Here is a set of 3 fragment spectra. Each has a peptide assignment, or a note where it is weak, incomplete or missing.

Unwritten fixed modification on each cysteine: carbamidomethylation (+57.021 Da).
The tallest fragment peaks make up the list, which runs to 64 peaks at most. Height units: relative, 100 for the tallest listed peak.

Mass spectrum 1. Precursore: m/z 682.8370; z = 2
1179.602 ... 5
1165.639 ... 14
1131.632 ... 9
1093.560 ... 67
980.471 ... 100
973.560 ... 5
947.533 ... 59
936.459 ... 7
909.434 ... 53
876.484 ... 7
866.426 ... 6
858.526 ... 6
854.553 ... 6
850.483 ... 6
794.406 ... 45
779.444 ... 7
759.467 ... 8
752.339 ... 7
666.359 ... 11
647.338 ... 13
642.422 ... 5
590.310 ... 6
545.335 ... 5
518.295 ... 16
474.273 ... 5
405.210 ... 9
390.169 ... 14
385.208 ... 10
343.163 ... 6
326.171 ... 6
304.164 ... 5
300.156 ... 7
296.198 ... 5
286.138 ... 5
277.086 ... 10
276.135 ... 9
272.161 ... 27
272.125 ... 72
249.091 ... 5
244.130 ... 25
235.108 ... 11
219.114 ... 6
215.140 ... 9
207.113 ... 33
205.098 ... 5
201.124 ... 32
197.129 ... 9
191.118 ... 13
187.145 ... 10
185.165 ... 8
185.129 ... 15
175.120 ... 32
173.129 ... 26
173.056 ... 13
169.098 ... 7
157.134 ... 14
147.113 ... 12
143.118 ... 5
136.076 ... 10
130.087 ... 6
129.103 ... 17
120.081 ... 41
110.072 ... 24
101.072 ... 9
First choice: DGVIADFEITER
Assignment confidence: firm
Modifications: none
Chemical formula: C59H93N15O22
Calculated mass: 1363.6620 Da
Intensity explained: 53%
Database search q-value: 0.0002
Protein match: Cell shape-determining protein MreB (mreB2, A0ABY3Z675)
Observed mass: 1363.659 Da
Order not fixed by the main ion series: D1-G2
Fragment annotation:
y1	175.120
y2	304.164
y3	405.210
y4	518.295
y5	647.338
y6	794.406
y7	909.434
y8	980.471
y9	1093.560
b2	173.056
b3	272.125
b4	385.208
a3	244.130
internal-IA-CO	157.134
internal-IA	185.129
internal-IT-CO	187.145
internal-IT-H2O	197.129
internal-IT	215.140
internal-IAD	300.156
immonium F	120.081

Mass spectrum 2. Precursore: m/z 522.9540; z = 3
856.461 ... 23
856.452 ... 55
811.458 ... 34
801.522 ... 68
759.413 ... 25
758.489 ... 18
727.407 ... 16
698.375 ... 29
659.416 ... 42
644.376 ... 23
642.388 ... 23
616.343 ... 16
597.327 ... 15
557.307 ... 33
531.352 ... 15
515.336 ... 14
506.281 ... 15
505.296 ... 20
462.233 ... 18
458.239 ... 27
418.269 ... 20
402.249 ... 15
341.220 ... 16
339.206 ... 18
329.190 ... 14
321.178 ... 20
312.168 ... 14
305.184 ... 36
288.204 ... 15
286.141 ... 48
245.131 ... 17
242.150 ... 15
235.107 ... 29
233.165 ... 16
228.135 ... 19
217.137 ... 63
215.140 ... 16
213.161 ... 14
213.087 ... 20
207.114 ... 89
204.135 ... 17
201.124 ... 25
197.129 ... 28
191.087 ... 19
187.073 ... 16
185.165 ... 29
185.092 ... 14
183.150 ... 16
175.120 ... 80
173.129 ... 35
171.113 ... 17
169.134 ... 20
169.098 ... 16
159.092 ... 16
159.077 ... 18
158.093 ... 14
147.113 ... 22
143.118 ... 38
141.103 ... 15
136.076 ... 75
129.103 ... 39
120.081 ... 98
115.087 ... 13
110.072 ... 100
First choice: AVGAELGLPDEIVQR
Assignment confidence: firm
Modifications: none
Chemical formula: C68H115N19O23
Calculated mass: 1565.8413 Da
Intensity explained: 16%
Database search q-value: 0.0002
Protein match: GMP synthase [glutamine-hydrolyzing] (guaA, A0ABY3Z181)
Observed mass: 1565.840 Da
Order not fixed by the main ion series: A1-V2, A4-L8, V13-Q14
Fragment annotation:
y1	175.120
y3	402.249
y4	515.336
y5	644.376
y6	759.413
y7	856.452
b2	171.113
b3	228.135
y1-NH3	158.093
a2	143.118

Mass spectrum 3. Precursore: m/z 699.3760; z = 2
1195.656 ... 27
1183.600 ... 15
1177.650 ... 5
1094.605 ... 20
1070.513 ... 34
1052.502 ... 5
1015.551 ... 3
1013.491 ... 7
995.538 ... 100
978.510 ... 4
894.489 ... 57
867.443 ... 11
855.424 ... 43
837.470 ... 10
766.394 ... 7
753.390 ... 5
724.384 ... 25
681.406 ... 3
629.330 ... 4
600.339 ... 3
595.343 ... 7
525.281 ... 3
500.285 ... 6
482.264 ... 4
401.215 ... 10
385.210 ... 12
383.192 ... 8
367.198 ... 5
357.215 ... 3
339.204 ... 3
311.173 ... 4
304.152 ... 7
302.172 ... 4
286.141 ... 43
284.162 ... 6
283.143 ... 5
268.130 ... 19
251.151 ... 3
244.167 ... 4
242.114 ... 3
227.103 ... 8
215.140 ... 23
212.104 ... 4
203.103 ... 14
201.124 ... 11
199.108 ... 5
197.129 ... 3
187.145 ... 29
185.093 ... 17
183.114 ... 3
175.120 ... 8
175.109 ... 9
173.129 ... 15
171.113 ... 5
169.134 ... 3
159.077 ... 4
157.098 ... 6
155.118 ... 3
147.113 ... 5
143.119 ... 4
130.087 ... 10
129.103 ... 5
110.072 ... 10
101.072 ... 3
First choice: none found
Observed mass: 1396.737 Da

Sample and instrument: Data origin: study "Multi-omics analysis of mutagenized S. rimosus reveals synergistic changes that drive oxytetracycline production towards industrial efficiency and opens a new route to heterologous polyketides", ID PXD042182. Sample: Streptomyces rimosus subsp. rimosus. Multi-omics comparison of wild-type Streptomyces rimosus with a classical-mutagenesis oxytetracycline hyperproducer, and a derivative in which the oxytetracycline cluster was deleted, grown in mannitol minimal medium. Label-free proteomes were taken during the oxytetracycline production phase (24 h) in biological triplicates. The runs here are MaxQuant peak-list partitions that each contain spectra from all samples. Digestion enzyme: trypsin. Mass spectrometer used: Q Exactive HF. Peaks come from MaxQuant's processed lists, in which most multiply charged fragments are given as 1+.